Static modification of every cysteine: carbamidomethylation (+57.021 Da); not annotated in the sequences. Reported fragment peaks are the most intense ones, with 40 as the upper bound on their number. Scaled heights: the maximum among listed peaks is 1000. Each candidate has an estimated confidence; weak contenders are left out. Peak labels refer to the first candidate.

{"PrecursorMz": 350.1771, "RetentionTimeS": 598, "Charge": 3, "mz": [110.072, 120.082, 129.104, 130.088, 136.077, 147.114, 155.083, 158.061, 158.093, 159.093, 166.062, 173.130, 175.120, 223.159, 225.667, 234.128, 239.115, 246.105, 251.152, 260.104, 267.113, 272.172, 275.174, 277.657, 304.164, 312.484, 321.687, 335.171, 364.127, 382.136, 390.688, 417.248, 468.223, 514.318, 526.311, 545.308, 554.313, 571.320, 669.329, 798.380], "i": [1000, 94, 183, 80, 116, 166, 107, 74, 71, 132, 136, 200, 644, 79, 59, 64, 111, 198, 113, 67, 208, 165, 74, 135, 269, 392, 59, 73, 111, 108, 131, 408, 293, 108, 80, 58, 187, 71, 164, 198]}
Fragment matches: y1 (175.120), y2 (304.164), y3 (417.248), y4 (554.313), y4^2 (277.657), y5 (669.329), y5^2 (335.171), y6 (798.380), y7^2 (468.223), y7^3 (312.484), b2 (251.152), y1-17 (158.093), y6-18^2 (390.688), a2 (223.159), int(HED-18) (364.127), int(HED) (382.136), H immonium (110.072)
First choice: LHEDHLER
Certainty: firm, 99%
Formula: C44H69N15O15; Mass error: -0.3 ppm; Matched intensity: 63%; Bond coverage: 7 of 7; Protein: Exosome complex component RRP41 (EXOSC4, Q9NPD3); Protein positions: 205-212; Taxon: Homo sapiens; Residues the ladder does not order: none

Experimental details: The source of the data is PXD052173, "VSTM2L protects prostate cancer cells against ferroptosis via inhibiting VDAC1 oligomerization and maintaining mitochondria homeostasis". Organism: Homo sapiens. The sample: strain: LNCaP; material: cells; health: prostate cancer; genotype: overexpression of 3xFlag-VSTM2L; treatment: anti-Flag pull-down of VSTM2L; extract: anti-Flag immunoprecipitate, gel bands. The protease here was trypsin. Mass spectrometer: Q Exactive HF. Fragmentation method: HCD.